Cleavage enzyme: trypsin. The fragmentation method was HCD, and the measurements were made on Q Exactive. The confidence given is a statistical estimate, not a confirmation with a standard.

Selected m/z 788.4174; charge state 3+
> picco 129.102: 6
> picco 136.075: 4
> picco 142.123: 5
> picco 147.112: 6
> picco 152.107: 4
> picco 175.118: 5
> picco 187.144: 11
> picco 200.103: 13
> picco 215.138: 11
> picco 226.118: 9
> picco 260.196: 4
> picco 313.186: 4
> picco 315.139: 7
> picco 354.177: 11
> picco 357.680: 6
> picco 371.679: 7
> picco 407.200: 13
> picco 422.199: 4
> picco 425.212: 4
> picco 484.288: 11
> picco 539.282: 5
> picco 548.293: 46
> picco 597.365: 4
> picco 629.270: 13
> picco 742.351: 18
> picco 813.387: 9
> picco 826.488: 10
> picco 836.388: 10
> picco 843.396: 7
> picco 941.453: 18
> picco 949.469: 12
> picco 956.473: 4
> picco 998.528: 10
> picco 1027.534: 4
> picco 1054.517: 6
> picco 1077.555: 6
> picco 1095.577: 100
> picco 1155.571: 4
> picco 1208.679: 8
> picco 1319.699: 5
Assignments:
  147.112 y1
  260.196 y2
  484.288 y4
  597.365 y5
  826.488 y7
  998.528 y9
  1095.577 y10
  548.293 y10^2
  1208.679 y11
  215.138 b2
  843.396 b8
  956.473 b9
  1027.534 b10
  1155.571 b11
  129.102 y1-H2O
  1077.555 y10-H2O
  539.282 y10-H2O^2
  1319.699 y12-NH3
  187.144 a2
  200.103 QA internal
  226.118 PQ internal
  313.186 IAQ internal
  354.177 PQQ internal
  425.212 PQQA internal
  629.270 PQQAGM[Oxidation] internal
Ranking:
1. LTPQQAGM[Oxidation]IAQIPGDTQISHLK	99%
Modified residues: oxidation on M8
Calculated monoisotopic mass: 2362.2315 Da
Share of listed intensity explained: 71%
Bond coverage: 12 of 21
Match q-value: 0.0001